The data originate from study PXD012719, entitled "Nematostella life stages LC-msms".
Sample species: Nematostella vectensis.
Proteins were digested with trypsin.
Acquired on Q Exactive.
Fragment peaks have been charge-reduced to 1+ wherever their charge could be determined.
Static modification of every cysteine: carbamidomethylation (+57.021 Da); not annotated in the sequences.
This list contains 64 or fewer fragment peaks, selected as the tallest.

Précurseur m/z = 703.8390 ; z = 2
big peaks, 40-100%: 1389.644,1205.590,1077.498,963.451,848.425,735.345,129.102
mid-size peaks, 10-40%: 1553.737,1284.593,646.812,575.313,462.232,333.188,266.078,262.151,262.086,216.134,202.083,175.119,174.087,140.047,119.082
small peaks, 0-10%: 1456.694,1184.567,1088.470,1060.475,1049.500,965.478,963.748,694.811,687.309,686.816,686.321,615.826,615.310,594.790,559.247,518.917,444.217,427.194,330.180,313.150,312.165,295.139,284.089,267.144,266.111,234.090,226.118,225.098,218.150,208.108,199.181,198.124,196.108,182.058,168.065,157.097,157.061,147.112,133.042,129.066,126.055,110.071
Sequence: NSKNDLCLEASR
Estimated probability: 0.99
Mods: only the fixed ones
Molecular formula: C55H95N19O22S
Theoretical neutral mass: 1405.6620 Da
Mass error: +1.0 ppm
Explained intensity: 54%
Bonds covered: 11 of 11
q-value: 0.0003
Source protein: Serine/threonine-protein phosphatase 2A 55 kDa regulatory subunit B (NEMVEDRAFT_v1g192352, A7SQ97)
Position in protein: 370-381
Peak identities: y1+ (175.119), y2+ (262.151), y3+ (333.188), y4+ (462.232), y5+ (575.313), y6+ (735.345), y7+ (848.425), y8+ (963.451), y9+ (1077.498), y10+ (1205.590), y11++ (646.812), b2+ (202.083), b3+ (330.180), b4+ (444.217), b5+ (559.247), y9-NH3+ (1060.475), y10-NH3++ (594.790), b3-H2O+ (312.165), b3-NH3+ (313.150), b4-NH3+ (427.194), a2+ (174.087), internal SK-H2O (198.124), internal SK (216.134), imm. C(cam) (133.042)